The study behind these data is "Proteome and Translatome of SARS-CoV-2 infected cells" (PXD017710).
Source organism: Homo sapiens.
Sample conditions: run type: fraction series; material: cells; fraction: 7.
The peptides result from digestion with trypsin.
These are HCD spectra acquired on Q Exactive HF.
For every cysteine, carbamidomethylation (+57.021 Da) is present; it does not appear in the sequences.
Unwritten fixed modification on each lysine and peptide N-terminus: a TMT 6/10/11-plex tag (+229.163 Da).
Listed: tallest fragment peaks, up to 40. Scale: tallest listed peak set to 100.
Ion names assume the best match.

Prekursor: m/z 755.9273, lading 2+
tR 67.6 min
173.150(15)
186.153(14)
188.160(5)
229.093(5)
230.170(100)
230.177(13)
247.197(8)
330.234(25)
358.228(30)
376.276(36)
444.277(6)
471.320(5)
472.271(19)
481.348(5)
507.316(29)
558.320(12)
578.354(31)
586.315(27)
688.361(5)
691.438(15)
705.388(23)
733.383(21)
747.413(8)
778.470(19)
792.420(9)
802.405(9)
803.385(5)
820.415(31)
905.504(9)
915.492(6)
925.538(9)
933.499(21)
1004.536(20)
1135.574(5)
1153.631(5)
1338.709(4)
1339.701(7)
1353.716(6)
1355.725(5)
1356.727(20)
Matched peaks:
376.276 → y1+
507.316 → y2+
578.354 → y3+
691.438 → y4+
778.470 → y5+
925.538 → y6+
1153.631 → y8+
358.228 → b1+
472.271 → b2+
586.315 → b3+
733.383 → b4+
820.415 → b5+
933.499 → b6+
1004.536 → b7+
1135.574 → b8+
802.405 → b5-H2O+
803.385 → b5-NH3+
915.492 → b6-H2O+
330.234 → a1+
444.277 → a2+
558.320 → a3+
705.388 → a4+
792.420 → a5+
905.504 → a6+
747.413 → p-NH3++
229.093 → int. NN
230.170 → intact tag
Putative peptide: QNNFSLAMK - 99%
Molecular formula: C61[13C]8H113N15[15N]2O18S
Backbone bonds with an ion: 8 of 8
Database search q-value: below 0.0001
Source protein: DNA-dependent protein kinase catalytic subunit (PRKDC, P78527)
Position in protein: 3249-3257
Taxon: Homo sapiens
Precursor neutral mass: 1509.840 Da
Order not shown by the fragments: none